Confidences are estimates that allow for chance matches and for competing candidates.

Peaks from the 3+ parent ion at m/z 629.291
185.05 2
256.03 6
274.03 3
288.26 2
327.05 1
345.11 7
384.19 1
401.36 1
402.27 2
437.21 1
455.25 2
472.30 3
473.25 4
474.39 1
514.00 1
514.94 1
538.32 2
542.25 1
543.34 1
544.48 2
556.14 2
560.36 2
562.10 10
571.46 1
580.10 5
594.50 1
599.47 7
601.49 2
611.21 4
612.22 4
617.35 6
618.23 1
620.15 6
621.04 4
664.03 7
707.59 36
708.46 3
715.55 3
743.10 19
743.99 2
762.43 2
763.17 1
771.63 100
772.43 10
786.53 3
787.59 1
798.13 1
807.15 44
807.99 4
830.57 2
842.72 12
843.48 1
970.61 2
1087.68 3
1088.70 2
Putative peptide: DSAAGASEPVGHADTEMIK, probability 99%
Formula: C77H124N22O31S | Intensity explained: 73% | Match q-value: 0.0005 | Measured neutral mass: 1884.851 Da | Stretches of unproven order: D1-S2, P9-K19
Ion assignments: 599.47 (y11(2+)); 664.03 (y12(2+)); 707.59 (y13(2+)); 743.10 (y14(2+)); 771.63 (y15(2+)); 842.72 (y17(2+)); 562.10 (y17(3+)); 274.03 (b3); 345.11 (b4); 402.27 (b5); 473.25 (b6); 762.43 (y15-H2O(2+)); 256.03 (b3-H2O); 455.25 (b6-H2O); 807.15 (y7 or y16(2+)); 474.39 (b6 M+1)

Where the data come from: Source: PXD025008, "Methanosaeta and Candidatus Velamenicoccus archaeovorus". The sample: run type: fraction series; organism: Methanosaeta and Candidatus Velamenicoccus archaeovorus (enrichment culture); material: cells; medium: methanogenic medium with limonene as carbon source; fraction: gel slice 10. The protein sample was treated with trypsin for digestion. Instrument = LTQ Orbitrap Velos; fragmentation = CID. Fragment masses are of low resolution, good to about 0.5 m/z.